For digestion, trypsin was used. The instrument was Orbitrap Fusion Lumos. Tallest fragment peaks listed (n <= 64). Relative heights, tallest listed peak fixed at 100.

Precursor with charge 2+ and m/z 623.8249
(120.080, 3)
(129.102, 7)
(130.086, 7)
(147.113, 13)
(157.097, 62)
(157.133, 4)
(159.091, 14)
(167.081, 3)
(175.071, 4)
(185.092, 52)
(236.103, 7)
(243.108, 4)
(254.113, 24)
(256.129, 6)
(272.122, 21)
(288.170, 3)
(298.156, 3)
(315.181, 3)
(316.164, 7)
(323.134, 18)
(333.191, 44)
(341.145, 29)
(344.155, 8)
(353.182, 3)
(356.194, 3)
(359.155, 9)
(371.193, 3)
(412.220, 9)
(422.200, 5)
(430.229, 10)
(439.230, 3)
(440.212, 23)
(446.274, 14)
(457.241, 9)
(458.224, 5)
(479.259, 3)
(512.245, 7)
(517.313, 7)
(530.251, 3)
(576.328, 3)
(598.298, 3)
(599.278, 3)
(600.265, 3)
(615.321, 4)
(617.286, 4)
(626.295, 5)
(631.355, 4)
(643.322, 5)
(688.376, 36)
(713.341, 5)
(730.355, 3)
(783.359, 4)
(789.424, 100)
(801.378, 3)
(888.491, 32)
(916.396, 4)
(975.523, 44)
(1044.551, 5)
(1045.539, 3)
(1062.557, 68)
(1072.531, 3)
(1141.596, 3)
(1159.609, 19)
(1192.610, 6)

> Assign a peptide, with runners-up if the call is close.
SPSSVTGNALWK (prob. 0.99)

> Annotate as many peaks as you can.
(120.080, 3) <none>
(129.102, 7) <y1-H2O+>
(130.086, 7) <y1-NH3+>
(147.113, 13) <y1+>
(157.097, 62) <a2+>
(157.133, 4) <none>
(159.091, 14) <imm(W)>
(167.081, 3) <b2-H2O+>
(175.071, 4) <SS internal>
(185.092, 52) <b2+>
(236.103, 7) <none>
(243.108, 4) <GNA internal>
(254.113, 24) <b3-H2O+>
(256.129, 6) <none>
(272.122, 21) <b3+>
(288.170, 3) <none>
(298.156, 3) <none>
(315.181, 3) <y2-H2O+>
(316.164, 7) <y2-NH3+>
(323.134, 18) <none>
(333.191, 44) <y2+>
(341.145, 29) <b4-H2O+>
(344.155, 8) <TGNA internal>
(353.182, 3) <none>
(356.194, 3) <GNAL internal>
(359.155, 9) <b4+>
(371.193, 3) <PSSV internal>
(412.220, 9) <none>
(422.200, 5) <none>
(430.229, 10) <a5+>
(439.230, 3) <none>
(440.212, 23) <b5-H2O+>
(446.274, 14) <y3+>
(457.241, 9) <none>
(458.224, 5) <b5+>
(479.259, 3) <y9-H2O++>
(512.245, 7) <none>
(517.313, 7) <y4+>
(530.251, 3) <none>
(576.328, 3) <none>
(598.298, 3) <none>
(599.278, 3) <none>
(600.265, 3) <none>
(615.321, 4) <none>
(617.286, 4) <none>
(626.295, 5) <none>
(631.355, 4) <y5+>
(643.322, 5) <none>
(688.376, 36) <y6+>
(713.341, 5) <none>
(730.355, 3) <none>
(783.359, 4) <b9-H2O+>
(789.424, 100) <y7+>
(801.378, 3) <b9+>
(888.491, 32) <y8+>
(916.396, 4) <none>
(975.523, 44) <y9+>
(1044.551, 5) <y10-H2O+>
(1045.539, 3) <none>
(1062.557, 68) <y10+>
(1072.531, 3) <none>
(1141.596, 3) <y11-H2O+>
(1159.609, 19) <y11+>
(1192.610, 6) <none>